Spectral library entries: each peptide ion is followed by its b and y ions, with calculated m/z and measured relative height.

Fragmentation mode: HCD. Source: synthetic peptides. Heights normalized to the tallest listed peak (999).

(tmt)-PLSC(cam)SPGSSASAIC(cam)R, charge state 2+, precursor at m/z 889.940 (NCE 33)
175.119 649 y1
327.223 120 b1
335.150 140 y2
440.307 899 b2
448.234 90 y3
519.271 120 y4
527.339 579 b3
606.303 120 y5
677.340 130 y6
687.370 460 b4
764.372 130 y7
774.402 999 b5
851.404 70 y8
908.425 110 y9
928.476 120 b7
1005.478 879 y10
1015.508 160 b8
1092.510 450 y11
1102.540 130 b9
1173.577 110 b10
1252.541 350 y12
1260.609 110 b11
1331.646 260 b12
1339.573 509 y13
1444.730 100 b13
1452.657 120 y14
1604.761 100 b14

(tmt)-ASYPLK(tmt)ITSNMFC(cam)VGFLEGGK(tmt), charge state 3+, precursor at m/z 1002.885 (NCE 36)
301.207 170 b1
376.276 180 y1
388.239 250 b2
433.297 140 y2
490.319 619 y3
551.303 380 b3
559.852 400 b6^2+
616.394 270 b7^2+
619.361 509 y4
648.355 30 b4
666.918 250 b8^2+
710.434 170 b9^2+
732.445 490 y5
761.440 120 b5
767.456 799 b10^2+
832.976 629 b11^2+
879.514 280 y6
906.510 490 b12^2+
936.535 999 y7
986.525 669 b13^2+
1035.604 390 y8
1036.060 200 b14^2+
1064.570 460 b15^2+
1118.697 140 b6
1123.608 70 y16^2+
1138.105 220 b16^2+
1194.647 110 b17^2+
1195.634 410 y9
1228.676 250 y18^2+
1231.781 110 b7
1259.168 80 b18^2+
1310.208 50 y19^2+
1332.829 40 b8
1342.703 260 y10
1353.724 100 y20^2+
1473.743 110 y11
1533.904 70 b10
1587.786 70 y12
1664.945 50 b11
1674.818 80 y13
1775.866 70 y14
1888.950 40 y15

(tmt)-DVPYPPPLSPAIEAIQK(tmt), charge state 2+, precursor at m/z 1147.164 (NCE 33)
345.197 849 b1
376.276 240 y1
444.266 919 b2
504.334 260 y2
541.318 430 b3
549.840 30 y8^2+
617.418 150 y3
688.456 210 y4
698.424 50 y11^2+
704.382 999 b4
746.950 450 y12^2+
795.477 529 y13^2+
801.434 130 b5
817.498 170 y5
898.487 20 b6
925.535 20 y15^2+
930.582 90 y6
1001.619 40 y7
1098.672 500 y8
1108.624 30 b8
1185.704 210 y9
1195.656 60 b9
1298.788 50 y10
1363.746 20 b11
1395.841 320 y11
1476.830 10 b12
1492.894 400 y12
1589.946 609 y13
1605.873 10 b13
1753.010 30 y14
1850.062 80 y15

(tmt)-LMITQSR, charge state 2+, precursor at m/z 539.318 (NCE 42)
175.119 999 y1
262.151 110 y2
343.254 539 b1
390.210 80 y3
474.295 789 b2
491.257 130 y4
587.379 490 b3
604.341 130 y5
688.427 210 b4
735.382 300 y6
816.485 90 b5

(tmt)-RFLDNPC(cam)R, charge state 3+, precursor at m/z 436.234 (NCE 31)
175.119 230 y1
193.639 70 b1^2+
216.605 100 y3^2+
267.173 30 b2^2+
323.716 30 b3^2+
335.150 50 y2
381.229 999 b4^2+
386.271 10 b1
432.202 290 y3
438.250 410 b5^2+
486.777 40 b6^2+
546.245 460 y4
566.792 80 b7^2+
646.424 10 b3
661.272 80 y5
761.451 50 b4
774.356 30 y6
875.494 30 b5
921.425 30 y7

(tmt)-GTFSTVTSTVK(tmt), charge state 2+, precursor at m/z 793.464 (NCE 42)
287.192 410 b1
376.276 999 y1
388.239 579 b2
475.344 330 y2
535.308 410 b3
576.392 200 y3
622.340 559 b4
663.424 300 y4
723.387 719 b5
764.472 300 y5
822.456 330 b6
863.540 90 y6
923.504 200 b7
964.588 60 y7
1010.536 110 b8
1051.620 60 y8
1111.583 50 b9
1198.688 30 y9
1210.652 30 b10

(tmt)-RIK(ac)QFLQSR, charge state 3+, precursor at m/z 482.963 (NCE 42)
175.119 629 y1
193.639 210 b1^2+
250.181 30 b2^2+
262.151 240 y2
335.234 140 b3^2+
386.271 110 b1
390.210 509 y3
399.263 569 b4^2+
472.798 659 b5^2+
499.355 999 b2
503.294 559 y4
529.340 260 b6^2+
593.369 120 b7^2+
650.362 509 y5
669.461 100 b3
778.421 200 y6
797.519 80 b4
944.588 90 b5
948.526 100 y7
1057.672 30 b6
1061.610 60 y8